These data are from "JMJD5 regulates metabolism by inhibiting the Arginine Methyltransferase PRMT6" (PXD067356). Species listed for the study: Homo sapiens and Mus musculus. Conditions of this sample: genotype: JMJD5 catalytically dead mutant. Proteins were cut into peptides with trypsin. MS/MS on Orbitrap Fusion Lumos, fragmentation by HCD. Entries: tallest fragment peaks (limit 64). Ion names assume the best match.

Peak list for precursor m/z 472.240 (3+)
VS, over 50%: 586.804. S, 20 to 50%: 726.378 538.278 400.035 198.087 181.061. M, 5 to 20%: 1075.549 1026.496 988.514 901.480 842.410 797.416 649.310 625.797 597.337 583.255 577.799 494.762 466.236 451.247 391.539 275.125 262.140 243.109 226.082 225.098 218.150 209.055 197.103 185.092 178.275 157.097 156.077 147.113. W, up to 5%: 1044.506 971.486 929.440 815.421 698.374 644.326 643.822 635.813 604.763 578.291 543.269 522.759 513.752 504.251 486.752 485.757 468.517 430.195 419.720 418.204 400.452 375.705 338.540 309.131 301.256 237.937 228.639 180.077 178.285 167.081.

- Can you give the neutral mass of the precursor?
  Taking the proton mass 1.00728 off the m/z and then multiplying by 3 gives 1413.698 Da.

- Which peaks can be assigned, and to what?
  [(147.113, "y1"), (157.097, "internal-PS-CO"), (167.081, "internal-PS-H2O"), (185.092, "internal-PS"), (225.098, "b2-H2O"), (226.082, "b2-NH3"), (243.109, "b2"), (262.140, "y2"), (391.539, "y11 3+"), (451.247, "y8 2+"), (466.236, "prec-H2O 3+"), (485.757, "y9-H2O 2+"), (494.762, "y9 2+"), (504.251, "b10-H2O 2+"), (538.278, "y10 2+"), (577.799, "y11-H2O 2+"), (578.291, "y11-NH3 2+"), (586.804, "y11 2+"), (625.797, "b12-H2O 2+"), (643.822, "y12 2+"), (644.326, "y12 2+ isotope"), (901.480, "y8"), (971.486, "y9-NH3"), (988.514, "y9"), (1075.549, "y10")]

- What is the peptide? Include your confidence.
  QNPSSGARLNQDK [almost certain, 99%]